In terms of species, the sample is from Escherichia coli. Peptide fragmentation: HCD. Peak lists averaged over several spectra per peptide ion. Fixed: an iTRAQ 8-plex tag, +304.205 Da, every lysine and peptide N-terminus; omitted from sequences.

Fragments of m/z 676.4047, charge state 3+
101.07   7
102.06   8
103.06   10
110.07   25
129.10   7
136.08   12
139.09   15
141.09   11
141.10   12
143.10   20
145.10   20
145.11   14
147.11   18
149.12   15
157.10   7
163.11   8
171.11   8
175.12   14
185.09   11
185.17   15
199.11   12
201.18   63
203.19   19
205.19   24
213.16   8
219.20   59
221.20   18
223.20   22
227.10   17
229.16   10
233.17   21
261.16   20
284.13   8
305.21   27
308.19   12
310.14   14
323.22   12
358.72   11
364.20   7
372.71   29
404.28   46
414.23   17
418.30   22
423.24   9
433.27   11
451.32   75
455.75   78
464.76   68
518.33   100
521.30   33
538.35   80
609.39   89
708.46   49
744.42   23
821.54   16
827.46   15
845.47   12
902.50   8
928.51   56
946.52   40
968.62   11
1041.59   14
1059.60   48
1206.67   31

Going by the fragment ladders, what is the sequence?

Taking the precursor at m/z 676.4047 with its charge of 3+, we get a neutral mass of 2026.192 Da.

The y ions, taken from the C-terminus, build up from water plus a proton (19.018):
y1 451.32: +432.30 = K(+304.21)
y2 538.35: +87.03 = S
y3 609.39: +71.04 = A
y4 708.46: +99.07 = V
y5 821.54: +113.08 = L/I
y6 968.62: +147.08 = F
Difference between MH+ and the last y ion: 1058.58 = a gap (residues unknown)

b series, read from the N-terminus, starting from a proton (1.007):
b1 404.28: +403.27 = V with the terminal +304.21
b2 518.33: +114.05 = N
b4 744.42: +226.09 = maybe E + P; order not shown
b5 845.47: +101.05 = T
b6 946.52: +101.05 = T
b7 1059.60: +113.08 = L/I
b8 1206.67: +147.07 = F

Combined: VN{226.09}TTLFLVASK. These steps give only the mass of each gap. Any L could be I.

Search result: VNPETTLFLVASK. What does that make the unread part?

- PE: calculated 226.095, observed 226.09
Whole peptide: calculated 2026.192 Da, measured 2026.192.

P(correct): 0.99
Annotated peaks: y1 (451.32) | y2 (538.35) | y3 (609.39) | y4 (708.46) | y5 (821.54) | y6 (968.62) | b1 (404.28) | b2 (518.33) | b4 (744.42) | b5 (845.47) | b6 (946.52) | b7 (1059.60) | b8 (1206.67) | b5-18 (827.46) | b6-18 (928.51) | b7-18 (1041.59) | int(VA) (171.11) | int(LV-28) (185.17) | int(PE-28) (199.11) | int(LV) (213.16) | int(PE) (227.10) | int(LF-28) (233.17) | int(LF) (261.16) | immonium E (102.06) | tag ion (305.21)